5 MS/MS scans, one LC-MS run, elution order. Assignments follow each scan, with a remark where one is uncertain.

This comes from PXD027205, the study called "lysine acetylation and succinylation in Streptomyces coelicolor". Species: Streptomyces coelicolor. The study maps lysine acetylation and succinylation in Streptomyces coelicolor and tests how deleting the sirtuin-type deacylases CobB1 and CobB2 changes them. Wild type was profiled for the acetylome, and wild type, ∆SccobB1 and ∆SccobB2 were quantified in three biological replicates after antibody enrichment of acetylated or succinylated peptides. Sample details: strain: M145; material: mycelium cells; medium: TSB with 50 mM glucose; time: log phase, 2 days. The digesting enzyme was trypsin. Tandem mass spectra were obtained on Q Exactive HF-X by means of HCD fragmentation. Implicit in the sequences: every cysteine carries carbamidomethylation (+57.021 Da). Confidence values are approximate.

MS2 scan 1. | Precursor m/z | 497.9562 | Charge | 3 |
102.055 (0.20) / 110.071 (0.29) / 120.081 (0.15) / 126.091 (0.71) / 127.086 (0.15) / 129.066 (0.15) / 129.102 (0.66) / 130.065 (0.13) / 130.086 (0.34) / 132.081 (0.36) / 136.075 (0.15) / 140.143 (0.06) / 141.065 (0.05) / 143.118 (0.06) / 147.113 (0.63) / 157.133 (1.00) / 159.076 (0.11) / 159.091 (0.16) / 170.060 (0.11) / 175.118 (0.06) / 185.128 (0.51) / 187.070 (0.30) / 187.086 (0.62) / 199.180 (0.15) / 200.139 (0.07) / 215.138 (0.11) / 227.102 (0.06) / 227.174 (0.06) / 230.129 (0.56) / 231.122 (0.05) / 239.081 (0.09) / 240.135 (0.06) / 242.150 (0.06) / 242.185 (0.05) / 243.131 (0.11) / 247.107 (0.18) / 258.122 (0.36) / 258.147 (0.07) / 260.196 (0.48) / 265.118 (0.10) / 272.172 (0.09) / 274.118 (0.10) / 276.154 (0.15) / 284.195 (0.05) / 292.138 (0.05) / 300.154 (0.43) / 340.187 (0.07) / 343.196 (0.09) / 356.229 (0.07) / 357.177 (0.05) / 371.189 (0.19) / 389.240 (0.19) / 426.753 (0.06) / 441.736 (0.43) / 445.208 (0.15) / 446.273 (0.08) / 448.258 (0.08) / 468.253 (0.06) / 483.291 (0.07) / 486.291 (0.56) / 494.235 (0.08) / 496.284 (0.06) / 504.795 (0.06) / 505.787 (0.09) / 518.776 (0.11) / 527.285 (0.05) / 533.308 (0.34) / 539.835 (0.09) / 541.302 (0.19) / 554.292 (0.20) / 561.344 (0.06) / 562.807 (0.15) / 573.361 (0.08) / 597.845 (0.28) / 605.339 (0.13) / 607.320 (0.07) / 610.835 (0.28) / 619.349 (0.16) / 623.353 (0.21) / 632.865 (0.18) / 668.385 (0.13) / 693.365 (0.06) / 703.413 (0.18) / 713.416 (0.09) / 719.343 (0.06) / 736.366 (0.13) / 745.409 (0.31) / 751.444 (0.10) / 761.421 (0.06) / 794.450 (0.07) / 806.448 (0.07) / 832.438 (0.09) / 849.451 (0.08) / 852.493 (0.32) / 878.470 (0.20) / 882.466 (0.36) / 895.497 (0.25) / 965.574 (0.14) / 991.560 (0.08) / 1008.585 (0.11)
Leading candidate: (+43.01)-LAGELITKHPELK
Match confidence: weak
Not ruled out: LAGELITK(+43.01)HPELK (weak)
The doubt is over which residue is modified.
Explained peaks (first sequence):
102.055: immonium E
110.071: immonium H
129.102: a1
130.086: y1-NH3
147.113: y1
200.139: a2
242.185: y2-H2O
260.196: y2
300.154: int(GEL)
340.187: int(PEL)
371.189: int(AGEL)
389.240: y3
426.753: y7^2
483.291: y8^2
486.291: y4
527.285: b5
539.835: y9^2
605.339: y5-H2O
623.353: y5
632.865: y11^2
668.385: y12^2
751.444: y6
852.493: y7
965.574: y8

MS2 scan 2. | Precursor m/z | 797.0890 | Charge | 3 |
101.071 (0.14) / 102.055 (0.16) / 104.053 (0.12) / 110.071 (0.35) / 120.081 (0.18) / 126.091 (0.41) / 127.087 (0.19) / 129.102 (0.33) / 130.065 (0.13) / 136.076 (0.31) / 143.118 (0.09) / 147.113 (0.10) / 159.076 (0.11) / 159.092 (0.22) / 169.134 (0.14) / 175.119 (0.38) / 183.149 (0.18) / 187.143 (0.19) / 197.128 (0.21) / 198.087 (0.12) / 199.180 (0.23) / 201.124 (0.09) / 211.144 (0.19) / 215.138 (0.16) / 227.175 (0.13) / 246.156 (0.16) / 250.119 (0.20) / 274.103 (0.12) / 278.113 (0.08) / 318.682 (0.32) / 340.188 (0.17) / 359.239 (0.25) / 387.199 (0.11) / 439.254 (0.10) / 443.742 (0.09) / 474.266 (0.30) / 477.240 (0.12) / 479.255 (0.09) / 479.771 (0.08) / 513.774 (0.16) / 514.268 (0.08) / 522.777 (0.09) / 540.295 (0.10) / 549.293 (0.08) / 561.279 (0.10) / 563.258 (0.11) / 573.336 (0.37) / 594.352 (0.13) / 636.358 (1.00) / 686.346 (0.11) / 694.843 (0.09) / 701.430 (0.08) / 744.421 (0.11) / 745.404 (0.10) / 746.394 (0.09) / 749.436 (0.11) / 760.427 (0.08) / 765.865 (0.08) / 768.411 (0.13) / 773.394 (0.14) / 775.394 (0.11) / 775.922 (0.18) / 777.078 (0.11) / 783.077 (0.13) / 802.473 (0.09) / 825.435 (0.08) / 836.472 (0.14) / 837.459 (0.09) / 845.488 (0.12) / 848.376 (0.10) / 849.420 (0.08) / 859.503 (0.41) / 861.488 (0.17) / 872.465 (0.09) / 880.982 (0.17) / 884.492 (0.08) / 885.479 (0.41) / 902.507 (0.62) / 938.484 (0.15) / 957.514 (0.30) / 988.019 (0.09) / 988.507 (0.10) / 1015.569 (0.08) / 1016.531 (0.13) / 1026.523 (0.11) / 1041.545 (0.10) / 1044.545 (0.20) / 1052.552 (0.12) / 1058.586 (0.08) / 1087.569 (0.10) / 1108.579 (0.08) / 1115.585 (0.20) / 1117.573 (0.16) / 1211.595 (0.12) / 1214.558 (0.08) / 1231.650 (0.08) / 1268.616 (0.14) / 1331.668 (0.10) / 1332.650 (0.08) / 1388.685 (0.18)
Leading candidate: NYERPLLASATDGVGTK(+43.01)VDIAR
Match confidence: strong
Not ruled out: none
Species: Streptomyces coelicolor | Stretches of unproven order: N1-Y2, E3-R4, P5-L6, T11-D12, T16-K17
Explained peaks:
102.055: immonium E
136.076: immonium Y
175.119: y1
246.156: y2
250.119: a2
274.103: int(TDG)
278.113: b2
359.239: y3
387.199: b6^2
443.742: b7^2
474.266: y4
479.255: b8^2
513.774: b9-H2O^2
514.268: b9-NH3^2
522.777: b9^2
549.293: b10-H2O^2
563.258: b4
573.336: y5
694.843: b13^2
773.394: b6
845.488: y7
884.492: y8-H2O
885.479: y8-NH3
902.507: y8
957.514: b8
1026.523: b9-H2O
1044.545: b9
1058.586: y10
1115.585: b10
1331.668: b12
1388.685: b13

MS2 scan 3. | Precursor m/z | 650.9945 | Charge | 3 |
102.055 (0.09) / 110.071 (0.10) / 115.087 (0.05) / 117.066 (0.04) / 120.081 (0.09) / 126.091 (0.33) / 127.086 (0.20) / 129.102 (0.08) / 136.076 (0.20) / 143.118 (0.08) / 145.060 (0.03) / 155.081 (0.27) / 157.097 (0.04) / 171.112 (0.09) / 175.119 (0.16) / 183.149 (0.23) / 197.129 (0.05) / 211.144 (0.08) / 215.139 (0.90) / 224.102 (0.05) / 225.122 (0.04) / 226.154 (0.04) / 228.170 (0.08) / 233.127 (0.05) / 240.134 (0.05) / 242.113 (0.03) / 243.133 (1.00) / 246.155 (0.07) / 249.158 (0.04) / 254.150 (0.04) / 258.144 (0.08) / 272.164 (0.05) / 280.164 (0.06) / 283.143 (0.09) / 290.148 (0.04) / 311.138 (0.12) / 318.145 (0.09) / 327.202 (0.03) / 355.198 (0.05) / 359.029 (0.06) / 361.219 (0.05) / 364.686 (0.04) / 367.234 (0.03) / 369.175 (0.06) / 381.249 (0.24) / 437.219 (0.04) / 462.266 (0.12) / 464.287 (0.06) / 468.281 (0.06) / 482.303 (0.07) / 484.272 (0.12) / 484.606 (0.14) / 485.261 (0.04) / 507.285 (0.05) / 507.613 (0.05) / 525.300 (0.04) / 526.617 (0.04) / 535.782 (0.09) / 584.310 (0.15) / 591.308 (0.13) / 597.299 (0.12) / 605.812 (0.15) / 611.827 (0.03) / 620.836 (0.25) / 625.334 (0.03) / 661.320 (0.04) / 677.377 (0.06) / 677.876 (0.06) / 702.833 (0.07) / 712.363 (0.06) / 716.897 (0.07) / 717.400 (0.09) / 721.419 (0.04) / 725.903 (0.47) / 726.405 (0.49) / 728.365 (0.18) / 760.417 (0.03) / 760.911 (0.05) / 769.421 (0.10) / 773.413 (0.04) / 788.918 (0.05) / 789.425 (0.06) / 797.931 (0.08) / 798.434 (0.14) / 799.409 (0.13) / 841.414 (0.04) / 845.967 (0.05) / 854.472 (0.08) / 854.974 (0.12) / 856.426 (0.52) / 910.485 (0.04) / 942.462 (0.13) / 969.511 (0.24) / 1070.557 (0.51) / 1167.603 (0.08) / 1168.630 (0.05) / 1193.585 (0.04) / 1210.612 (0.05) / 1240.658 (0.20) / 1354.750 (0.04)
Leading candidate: GPYFYLPK(+42.01)TESHLEAR with an M+1 precursor
Match confidence: very weak
Not ruled out: none
Explained peaks:
102.055: immonium E
110.071: immonium H
120.081: immonium F
126.091: immonium K(ac)-NH3
127.086: a2
136.076: immonium Y
143.118: immonium K(ac)
155.081: b2
175.119: y1
246.155: y2
290.148: a3
318.145: b3
625.334: y5
841.414: y7
942.462: y8

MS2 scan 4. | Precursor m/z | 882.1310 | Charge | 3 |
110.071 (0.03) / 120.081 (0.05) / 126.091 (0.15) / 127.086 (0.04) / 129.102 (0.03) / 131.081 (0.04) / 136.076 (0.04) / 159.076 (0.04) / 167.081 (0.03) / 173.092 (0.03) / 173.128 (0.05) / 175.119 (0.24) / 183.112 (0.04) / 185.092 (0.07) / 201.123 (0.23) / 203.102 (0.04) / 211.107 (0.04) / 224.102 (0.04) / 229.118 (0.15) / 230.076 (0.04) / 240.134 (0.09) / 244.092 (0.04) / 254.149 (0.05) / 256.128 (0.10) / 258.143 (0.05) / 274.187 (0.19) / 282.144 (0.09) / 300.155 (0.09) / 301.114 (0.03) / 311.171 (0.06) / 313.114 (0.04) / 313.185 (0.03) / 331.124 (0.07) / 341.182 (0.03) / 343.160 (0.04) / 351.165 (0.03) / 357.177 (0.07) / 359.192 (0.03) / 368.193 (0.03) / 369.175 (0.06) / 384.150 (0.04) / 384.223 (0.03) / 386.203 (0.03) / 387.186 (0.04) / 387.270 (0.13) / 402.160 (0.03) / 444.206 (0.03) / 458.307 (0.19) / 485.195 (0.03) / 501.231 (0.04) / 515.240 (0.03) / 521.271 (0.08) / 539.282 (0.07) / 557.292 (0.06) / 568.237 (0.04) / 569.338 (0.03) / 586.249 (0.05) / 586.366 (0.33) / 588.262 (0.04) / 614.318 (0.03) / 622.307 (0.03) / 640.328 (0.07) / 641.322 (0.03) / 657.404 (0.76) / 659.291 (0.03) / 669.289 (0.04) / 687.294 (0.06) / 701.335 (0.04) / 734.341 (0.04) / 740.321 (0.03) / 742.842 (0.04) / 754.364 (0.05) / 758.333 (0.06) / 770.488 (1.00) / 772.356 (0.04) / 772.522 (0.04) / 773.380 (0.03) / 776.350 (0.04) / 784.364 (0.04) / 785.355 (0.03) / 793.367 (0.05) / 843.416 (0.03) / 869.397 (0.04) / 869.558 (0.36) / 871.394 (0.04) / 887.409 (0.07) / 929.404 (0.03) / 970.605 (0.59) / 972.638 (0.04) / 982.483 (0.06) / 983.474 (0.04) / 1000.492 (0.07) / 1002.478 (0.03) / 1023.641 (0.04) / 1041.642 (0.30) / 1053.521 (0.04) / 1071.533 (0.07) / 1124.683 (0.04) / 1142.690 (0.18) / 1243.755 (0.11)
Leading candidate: EVATK(+27.99)TNDIAGDGTTTATVLAQALVR
Match confidence: strong
Not ruled out: none
Species: Streptomyces coelicolor | Stretches of unproven order: E1-V2, T4-K5, T6-D8, G11-T14
Explained peaks:
131.081: int(GT-CO)
159.076: int(GT)
173.092: int(AT)
175.119: y1
185.092: int(TT-H2O)
201.123: a2
203.102: int(TT)
211.107: b2-H2O
229.118: b2
230.076: int(ND)
240.134: int(TK(+27.99)-H2O)
244.092: int(AGD)
258.143: int(TK(+27.99))
274.187: y2
282.144: b3-H2O
300.155: b3
301.114: int(AGDG)
313.114: int(TND-H2O)
313.185: int(LAQ)
331.124: int(TND)
341.182: int(TK(+27.99)T-H2O)
343.160: int(NDI)
357.177: int(DIAG)
359.192: int(TK(+27.99)T)
384.223: int(LAQA)
387.270: y3
444.206: b8^2
458.307: y4
539.282: b5-H2O
557.292: b5
569.338: y5-NH3
586.366: y5
640.328: b6-H2O
657.404: y6
701.335: b14^2
742.842: b15-H2O^2
754.364: b7-H2O
770.488: y7
793.367: b16-H2O^2
869.397: b8-H2O
869.558: y8
887.409: b8
970.605: y9
982.483: b9-H2O
983.474: b9-NH3
1000.492: b9
1041.642: y10
1053.521: b10-H2O
1071.533: b10
1124.683: y11-H2O
1142.690: y11

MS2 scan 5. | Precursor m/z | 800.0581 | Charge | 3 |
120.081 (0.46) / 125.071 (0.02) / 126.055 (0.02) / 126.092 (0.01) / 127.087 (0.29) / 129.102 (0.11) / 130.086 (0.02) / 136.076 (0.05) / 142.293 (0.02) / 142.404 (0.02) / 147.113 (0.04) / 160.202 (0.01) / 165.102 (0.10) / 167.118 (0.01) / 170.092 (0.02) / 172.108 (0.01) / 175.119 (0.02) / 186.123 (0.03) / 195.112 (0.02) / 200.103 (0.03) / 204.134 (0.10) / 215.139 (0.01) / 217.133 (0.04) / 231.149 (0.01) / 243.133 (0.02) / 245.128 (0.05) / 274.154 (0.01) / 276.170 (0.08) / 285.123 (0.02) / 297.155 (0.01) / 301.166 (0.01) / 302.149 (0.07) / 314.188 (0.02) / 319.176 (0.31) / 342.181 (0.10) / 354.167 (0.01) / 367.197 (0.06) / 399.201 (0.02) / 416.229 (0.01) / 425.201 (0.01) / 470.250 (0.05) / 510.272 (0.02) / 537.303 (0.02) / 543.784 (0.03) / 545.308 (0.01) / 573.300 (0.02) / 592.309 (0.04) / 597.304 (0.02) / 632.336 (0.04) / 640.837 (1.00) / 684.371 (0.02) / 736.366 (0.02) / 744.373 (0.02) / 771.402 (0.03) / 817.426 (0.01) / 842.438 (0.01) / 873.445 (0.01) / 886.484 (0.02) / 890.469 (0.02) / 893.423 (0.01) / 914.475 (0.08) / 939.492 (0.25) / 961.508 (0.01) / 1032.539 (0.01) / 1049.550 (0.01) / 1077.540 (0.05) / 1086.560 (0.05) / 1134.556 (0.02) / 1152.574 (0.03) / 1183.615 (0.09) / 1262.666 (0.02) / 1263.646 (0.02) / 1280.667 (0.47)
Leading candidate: ELEAFAAFGSDLDAASK(+43.01)SQLER
Match confidence: very weak
Not ruled out: none
Explained peaks:
120.081: immonium F
175.119: y1
215.139: a2
243.133: b2
354.167: b3-H2O
425.201: b4-H2O
545.308: y4
632.336: y5
873.445: y7-NH3
890.469: y7
961.508: y8
1032.539: y9